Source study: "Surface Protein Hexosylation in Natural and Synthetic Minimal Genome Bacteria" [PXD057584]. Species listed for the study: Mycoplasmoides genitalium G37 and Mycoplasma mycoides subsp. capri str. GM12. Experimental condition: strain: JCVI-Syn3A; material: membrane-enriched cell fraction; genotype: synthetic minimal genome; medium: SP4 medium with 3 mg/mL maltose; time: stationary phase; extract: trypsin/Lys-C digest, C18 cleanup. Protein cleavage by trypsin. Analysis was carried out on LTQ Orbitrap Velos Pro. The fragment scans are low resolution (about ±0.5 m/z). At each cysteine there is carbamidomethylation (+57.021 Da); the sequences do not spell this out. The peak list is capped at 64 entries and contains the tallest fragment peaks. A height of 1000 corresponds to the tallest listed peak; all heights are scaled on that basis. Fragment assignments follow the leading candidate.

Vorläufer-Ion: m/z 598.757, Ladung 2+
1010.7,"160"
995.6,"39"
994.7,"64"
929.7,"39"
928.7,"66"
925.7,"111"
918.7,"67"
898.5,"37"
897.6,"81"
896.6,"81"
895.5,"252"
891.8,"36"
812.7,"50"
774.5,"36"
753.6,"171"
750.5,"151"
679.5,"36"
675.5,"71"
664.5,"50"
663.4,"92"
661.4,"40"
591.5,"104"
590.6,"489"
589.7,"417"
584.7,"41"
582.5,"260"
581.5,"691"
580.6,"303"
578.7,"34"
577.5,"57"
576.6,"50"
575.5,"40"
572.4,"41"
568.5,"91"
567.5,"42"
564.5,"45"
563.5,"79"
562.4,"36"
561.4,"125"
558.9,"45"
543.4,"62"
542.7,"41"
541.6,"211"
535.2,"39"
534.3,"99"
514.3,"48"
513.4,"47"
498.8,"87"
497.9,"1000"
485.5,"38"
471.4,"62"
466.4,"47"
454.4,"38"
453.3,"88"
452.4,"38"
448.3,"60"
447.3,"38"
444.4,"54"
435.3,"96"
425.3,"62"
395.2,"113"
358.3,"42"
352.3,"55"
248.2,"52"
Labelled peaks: 750.5 [y6] | 897.6 [y7 +F] | 497.9 [y8++ +P] | 541.6 [y9++ +S] | 447.3 [b4] | 774.5 [b7-H2O] | 534.3 [b5 or y4] | 663.4 [y5 or b6] | 589.7 [prec-H2O++] | 898.5 [y7 M+1]
Ranked matches:
#1 DSPFSEEETR | 95%
Modifications: none | Monoisotopic mass: 1195.4993 Da | Share of listed intensity explained: 30% | Cleavages seen: 4 of 9 | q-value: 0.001 | Source protein: ribonucleoside-diphosphate reductase (nrdF, A0AAE2EI34) | Measured neutral mass: 1195.499 Da